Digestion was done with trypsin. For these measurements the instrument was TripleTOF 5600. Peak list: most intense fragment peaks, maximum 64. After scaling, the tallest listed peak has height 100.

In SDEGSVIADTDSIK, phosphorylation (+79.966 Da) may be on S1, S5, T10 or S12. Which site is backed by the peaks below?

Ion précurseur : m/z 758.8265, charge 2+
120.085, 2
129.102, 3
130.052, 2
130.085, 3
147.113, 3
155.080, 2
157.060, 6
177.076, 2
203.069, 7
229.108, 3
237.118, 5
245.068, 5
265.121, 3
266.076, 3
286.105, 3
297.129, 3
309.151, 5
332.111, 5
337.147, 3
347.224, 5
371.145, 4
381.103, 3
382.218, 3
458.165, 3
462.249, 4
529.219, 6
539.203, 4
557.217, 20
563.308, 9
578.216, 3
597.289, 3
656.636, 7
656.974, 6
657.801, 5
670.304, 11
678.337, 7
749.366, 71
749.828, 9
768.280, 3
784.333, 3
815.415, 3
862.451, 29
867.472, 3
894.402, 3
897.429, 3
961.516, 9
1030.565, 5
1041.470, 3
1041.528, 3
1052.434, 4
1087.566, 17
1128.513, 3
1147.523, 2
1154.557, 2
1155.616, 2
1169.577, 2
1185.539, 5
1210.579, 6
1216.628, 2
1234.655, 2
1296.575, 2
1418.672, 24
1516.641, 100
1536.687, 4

Modified at S5: SDEGS[Phospho]VIADTDSIK. Ion evidence (b2 at 203.069, b3 at 332.111 and y12^2+ at 657.801) fits S5, not S1. Judged by y5 at 563.308, y7 at 749.366 and y8 at 862.451, the fit is to S5 and not to T10. It is S5, and not S12, that fits y5 at 563.308, y7 at 749.366 and y8 at 862.451.

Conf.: 0.99
Peaks accounted for:
- y1-18, 129.102
- y1-17, 130.085
- y1, 147.113
- b2, 203.069
- b3, 332.111
- y3, 347.224
- y4, 462.249
- b6-98, 557.217
- y5, 563.308
- y12^2+, 657.801
- b7-98, 670.304
- y6, 678.337
- y7, 749.366
- prec-18^2+, 749.828
- b7, 768.280
- y8, 862.451
- y9, 961.516
- y11-98, 1087.566
- y10, 1128.513
- y11, 1185.539
- y12-98, 1216.628
- y12-18, 1296.575
- prec, 1516.641